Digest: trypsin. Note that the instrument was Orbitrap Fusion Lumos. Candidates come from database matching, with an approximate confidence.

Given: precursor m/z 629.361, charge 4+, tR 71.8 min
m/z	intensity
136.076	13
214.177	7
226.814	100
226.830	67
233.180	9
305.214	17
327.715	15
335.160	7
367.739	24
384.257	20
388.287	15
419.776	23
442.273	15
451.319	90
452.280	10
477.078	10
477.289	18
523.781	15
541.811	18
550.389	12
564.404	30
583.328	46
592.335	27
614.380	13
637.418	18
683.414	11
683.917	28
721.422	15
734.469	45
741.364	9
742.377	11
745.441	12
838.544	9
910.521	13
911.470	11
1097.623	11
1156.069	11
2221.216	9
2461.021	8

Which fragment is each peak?
mz,ion
451.319,y1 +K(+304.21)
550.389,y2 +V
637.418,y3 +S
734.469,y4 +P
367.739,y4 2+
442.273,b1 +(+304.21)-H
327.715,b3 2+ +VL
384.257,b4 2+ +L
838.544,b5 +A
419.776,b5 2+
477.289,b6 2+ +D
541.811,b7 2+ +E
592.335,b8 2+ +T
583.328,b8-H2O 2+
305.214,cleaved tag

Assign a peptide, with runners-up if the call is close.
(+304.21)-HVLLADETVC(+57.02)IGPAPSVK(+304.21), 0.99

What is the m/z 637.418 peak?
The ion at m/z 637.418 is y3, corresponding to the last 3 residues (SVK), charge 1+.